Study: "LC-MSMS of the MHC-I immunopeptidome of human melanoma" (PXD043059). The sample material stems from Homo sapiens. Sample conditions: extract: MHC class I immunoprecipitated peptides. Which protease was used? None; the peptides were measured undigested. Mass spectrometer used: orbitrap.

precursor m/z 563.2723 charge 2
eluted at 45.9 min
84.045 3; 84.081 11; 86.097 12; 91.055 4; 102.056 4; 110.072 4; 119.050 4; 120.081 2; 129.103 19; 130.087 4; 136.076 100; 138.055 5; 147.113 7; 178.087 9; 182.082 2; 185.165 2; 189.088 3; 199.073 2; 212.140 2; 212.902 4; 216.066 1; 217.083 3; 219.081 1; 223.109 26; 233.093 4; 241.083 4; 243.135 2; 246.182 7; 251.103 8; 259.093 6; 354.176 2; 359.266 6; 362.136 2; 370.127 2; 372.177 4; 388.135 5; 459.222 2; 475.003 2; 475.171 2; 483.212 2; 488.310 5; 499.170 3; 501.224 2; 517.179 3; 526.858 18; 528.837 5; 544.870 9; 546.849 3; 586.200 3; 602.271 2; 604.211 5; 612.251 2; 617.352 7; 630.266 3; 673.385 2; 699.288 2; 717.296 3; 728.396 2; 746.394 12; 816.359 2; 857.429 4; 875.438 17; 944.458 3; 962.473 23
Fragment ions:
m/z 147.113: y1 +K
m/z 246.182: y2 +V
m/z 359.266: y3 +L
m/z 488.310: y4 +E
m/z 617.352: y5 +E
m/z 746.394: y6 +E
m/z 875.438: y7 +E
m/z 962.473: y8 +S
m/z 251.103: b2 +YS
m/z 129.103: y1-H2O
m/z 130.087: y1-NH3
m/z 857.429: y7-H2O
m/z 944.458: y8-H2O
m/z 233.093: b2-H2O
m/z 362.136: b3-H2O
m/z 223.109: a2
m/z 189.088: SE-CO internal
m/z 199.073: SE-H2O internal
m/z 217.083: SE internal
m/z 241.083: EE-H2O internal
m/z 243.135: EL internal
m/z 259.093: EE internal
m/z 370.127: EEE-H2O internal
m/z 372.177: EEL internal
m/z 388.135: EEE internal
m/z 475.171: SEEE internal
m/z 501.224: EEEL internal
m/z 517.179: EEEE internal
m/z 84.045: imm E-H2O
m/z 84.081: imm K-NH3
m/z 86.097: imm L/I
m/z 102.056: imm E
m/z 136.076: imm Y
Candidate sequences:
* YSEEEELVK: almost certain, 99%
Modified residues: none
Elemental formula: C49H76N10O20
Theoretical neutral mass: 1124.5237 Da
Precursor mass error: +5.6 ppm
Share of listed intensity explained: 75%
Bond coverage: 8 of 8
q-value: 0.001
From protein: ATP-dependent RNA helicase DHX30 (DHX30, Q7L2E3)
Position in protein: 1008-1016
Species: Homo sapiens
Observed mass: 1124.530 Da
Stretches of unproven order: none